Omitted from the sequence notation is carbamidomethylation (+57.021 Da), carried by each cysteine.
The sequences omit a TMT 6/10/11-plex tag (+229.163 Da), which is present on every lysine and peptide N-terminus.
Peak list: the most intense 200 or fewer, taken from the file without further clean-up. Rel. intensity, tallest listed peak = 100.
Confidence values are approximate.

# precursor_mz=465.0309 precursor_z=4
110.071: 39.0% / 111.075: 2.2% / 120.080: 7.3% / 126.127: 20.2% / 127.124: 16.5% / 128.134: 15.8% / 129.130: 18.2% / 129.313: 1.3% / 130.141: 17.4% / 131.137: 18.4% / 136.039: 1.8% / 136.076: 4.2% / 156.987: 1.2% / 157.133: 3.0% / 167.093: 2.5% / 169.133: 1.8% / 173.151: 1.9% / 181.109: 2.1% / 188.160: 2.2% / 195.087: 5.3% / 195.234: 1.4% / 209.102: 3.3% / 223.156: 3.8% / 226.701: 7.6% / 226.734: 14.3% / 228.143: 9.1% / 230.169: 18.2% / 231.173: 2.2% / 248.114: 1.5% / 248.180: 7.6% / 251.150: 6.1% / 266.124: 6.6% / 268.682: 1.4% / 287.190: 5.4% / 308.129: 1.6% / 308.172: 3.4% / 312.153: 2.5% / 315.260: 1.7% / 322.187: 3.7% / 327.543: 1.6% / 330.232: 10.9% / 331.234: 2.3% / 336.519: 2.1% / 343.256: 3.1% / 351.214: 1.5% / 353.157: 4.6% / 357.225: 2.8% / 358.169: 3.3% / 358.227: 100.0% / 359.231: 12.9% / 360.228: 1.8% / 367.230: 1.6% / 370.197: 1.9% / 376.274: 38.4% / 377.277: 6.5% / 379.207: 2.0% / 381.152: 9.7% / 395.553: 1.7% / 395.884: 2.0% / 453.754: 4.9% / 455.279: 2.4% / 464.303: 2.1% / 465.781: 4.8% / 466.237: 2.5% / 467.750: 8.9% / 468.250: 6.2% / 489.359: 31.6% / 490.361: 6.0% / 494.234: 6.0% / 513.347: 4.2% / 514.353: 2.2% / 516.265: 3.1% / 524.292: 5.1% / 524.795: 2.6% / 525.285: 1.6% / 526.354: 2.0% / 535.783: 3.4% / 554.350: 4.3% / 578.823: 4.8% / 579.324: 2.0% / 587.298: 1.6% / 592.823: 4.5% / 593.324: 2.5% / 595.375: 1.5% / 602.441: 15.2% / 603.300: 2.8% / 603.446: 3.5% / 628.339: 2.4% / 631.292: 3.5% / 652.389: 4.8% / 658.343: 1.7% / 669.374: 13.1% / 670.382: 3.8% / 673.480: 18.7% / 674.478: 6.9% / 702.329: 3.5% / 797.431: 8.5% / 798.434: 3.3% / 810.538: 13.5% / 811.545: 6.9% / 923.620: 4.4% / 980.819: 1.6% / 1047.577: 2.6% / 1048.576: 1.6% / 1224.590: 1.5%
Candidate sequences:
1) GAPVDAGHLHALLK | almost certain, 99%
Calculated monoisotopic mass: 1856.1038 Da
Bond coverage: 12 of 13
Protein: Phenylalanine--tRNA ligase alpha subunit, cytoplasmic (At4g39280, Q9T034)
Protein positions: 205-218
Taxon: Arabidopsis thaliana
Residues whose order the peaks leave open: A6-G7
Peak assignments: y1 376.274; y2 489.359; y3 602.441; y4 673.480; y5 810.538; y6 923.620; y10++ 652.389; b1 287.190; b2 358.227; b3 455.279; b4 554.350; b5 669.374; b7 797.431; b8++ 467.750; b9 1047.577; b9++ 524.292; b10++ 592.823; b10+++ 395.553; b11++ 628.339; a2 330.232; a4 526.354; int GH-CO 167.093; int HA-CO 181.109; int GH 195.087; int HA 209.102; int HL-CO 223.156; int HL 251.150; int AGH 266.124; int GHL 308.172; int PVD 312.153; int LHA 322.187; int AGHL 379.207; int DAGH 381.152; imm H 110.071; tag ion 230.169; reporter 126.127; reporter 127.124; reporter 128.134; reporter 129.130; reporter 130.141; reporter 131.137; imm H isotope 111.075; tag ion isotope 231.173; a2 isotope 331.234; b2 isotope 359.231; b2 2nd isotope 360.228; y1 isotope 377.277; b10+++ isotope 395.884; b8++ isotope 468.250; y2 isotope 490.361; b9++ isotope 524.795; b10++ isotope 593.324; y3 isotope 603.446; b5 isotope 670.382; y4 isotope 674.478; b7 isotope 798.434; y5 isotope 811.545; b9 isotope 1048.576

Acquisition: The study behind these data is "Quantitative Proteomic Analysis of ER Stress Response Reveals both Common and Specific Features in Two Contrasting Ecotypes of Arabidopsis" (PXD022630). Sample from Arabidopsis thaliana. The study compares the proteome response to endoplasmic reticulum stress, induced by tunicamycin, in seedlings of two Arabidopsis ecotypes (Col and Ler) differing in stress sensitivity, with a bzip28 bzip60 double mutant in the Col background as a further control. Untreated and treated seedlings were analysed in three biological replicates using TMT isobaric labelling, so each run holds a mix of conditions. Conditions of this sample: material: whole seedlings. Protease used: trypsin. Mass spectrometer: Q Exactive. Fragmentation method: HCD.